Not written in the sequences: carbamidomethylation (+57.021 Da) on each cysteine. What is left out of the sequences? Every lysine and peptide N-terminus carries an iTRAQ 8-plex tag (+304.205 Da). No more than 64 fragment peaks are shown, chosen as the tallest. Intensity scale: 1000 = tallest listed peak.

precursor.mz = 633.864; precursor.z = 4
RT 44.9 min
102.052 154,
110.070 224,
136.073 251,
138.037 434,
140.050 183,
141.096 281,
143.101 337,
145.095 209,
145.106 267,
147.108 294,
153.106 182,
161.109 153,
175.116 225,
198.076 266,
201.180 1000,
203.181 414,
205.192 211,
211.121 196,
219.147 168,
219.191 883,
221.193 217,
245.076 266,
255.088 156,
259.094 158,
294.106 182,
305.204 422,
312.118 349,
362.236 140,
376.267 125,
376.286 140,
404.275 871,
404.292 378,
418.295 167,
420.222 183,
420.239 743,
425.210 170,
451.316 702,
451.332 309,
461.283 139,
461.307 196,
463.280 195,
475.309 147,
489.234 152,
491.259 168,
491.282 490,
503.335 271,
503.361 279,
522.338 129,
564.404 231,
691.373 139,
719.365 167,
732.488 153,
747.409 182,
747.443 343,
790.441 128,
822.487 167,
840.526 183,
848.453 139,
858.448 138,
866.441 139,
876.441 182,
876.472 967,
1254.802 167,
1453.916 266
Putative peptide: VVEDEMASLKEELK, probability 0.99
Explained intensity: 20%
Observed mass: 2531.427 Da
Peak assignments: 376.286 a(1), 404.275 b(1), 451.316 y(1), 564.404 y(2), 747.409 b(4), 822.487 y(4), 858.448 b(5)-H2O, 876.472 b(5), 1254.802 y(5)

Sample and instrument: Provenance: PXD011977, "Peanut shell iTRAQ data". In terms of species, the sample is from Arachis hypogaea. Conditions of this sample: run type: fraction series; material: shell; extract: high-pH reversed-phase peptide fraction; itraq channels: mixed treatment conditions. Proteolytic enzyme: trypsin. The data come from TripleTOF 5600.